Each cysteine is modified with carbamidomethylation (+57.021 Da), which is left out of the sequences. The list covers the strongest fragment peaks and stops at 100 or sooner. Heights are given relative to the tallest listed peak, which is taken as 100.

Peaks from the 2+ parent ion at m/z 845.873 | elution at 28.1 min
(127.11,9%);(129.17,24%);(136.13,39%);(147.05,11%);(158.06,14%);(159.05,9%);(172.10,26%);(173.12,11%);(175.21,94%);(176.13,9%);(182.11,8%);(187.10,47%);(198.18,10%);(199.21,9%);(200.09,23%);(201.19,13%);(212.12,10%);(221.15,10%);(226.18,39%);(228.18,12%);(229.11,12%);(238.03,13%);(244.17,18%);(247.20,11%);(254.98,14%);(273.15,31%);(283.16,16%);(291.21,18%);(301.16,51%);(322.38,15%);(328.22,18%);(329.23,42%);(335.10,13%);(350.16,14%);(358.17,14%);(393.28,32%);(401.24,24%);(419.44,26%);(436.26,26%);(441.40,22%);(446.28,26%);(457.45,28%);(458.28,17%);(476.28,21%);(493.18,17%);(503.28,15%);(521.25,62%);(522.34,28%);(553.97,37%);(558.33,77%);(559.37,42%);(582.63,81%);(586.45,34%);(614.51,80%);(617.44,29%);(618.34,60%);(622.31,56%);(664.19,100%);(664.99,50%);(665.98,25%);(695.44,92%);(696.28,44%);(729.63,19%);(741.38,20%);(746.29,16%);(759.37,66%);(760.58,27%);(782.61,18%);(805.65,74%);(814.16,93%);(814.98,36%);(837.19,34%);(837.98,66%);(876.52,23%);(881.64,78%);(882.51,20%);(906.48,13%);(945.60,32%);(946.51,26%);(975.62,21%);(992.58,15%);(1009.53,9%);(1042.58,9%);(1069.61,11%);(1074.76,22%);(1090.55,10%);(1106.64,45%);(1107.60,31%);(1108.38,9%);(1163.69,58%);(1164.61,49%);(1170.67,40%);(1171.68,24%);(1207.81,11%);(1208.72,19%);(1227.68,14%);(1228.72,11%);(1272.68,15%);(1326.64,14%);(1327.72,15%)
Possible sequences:
- GGGEYGPQWHTQAM(ox)R (firm, 99%)
Modifications: oxidation on M14 | Elemental formula: C72H103N23O23S | Matched intensity: 30% | Bond coverage: 10 of 14 | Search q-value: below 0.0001 | Protein: Prolyl oligopeptidase family protein (MSMEG_0899, A0QQW4) | Residues: 478-492 | Observed mass: 1689.731 Da | Order not shown by the fragments: T11-Q12, A13-M14
Annotated peaks:
imm. Y	136.13
b3+	172.10
y1+	175.21
a4+	273.15
b4-H2O+	283.16
b4+	301.16
y3+	393.28
a5+	436.26
b5-H2O+	446.28
a6+	493.18
b6-H2O+ or y4-H2O+	503.28
y4+ or b6+	521.25
y10++	614.51
b7+	618.34
y5+	622.31
y6-H2O+	741.38
b8+	746.29
y6+	759.37
parent-H2O++	837.19
y7+	945.60
b10+	1069.61
y9+	1170.67
y9+ 13C	1171.68
y10+	1227.68
y10+ 13C	1228.72

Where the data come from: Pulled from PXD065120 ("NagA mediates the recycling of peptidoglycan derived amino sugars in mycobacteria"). The specimen is from Mycolicibacterium smegmatis. Experimental condition: material: whole cells; medium: Middlebrook 7H9; time: mid-exponential phase (OD600 0.8); genotype: wild type. Proteolysis: trypsin. The data come from Orbitrap Fusion. Fragments were measured at unit resolution, so match them within 0.5 m/z.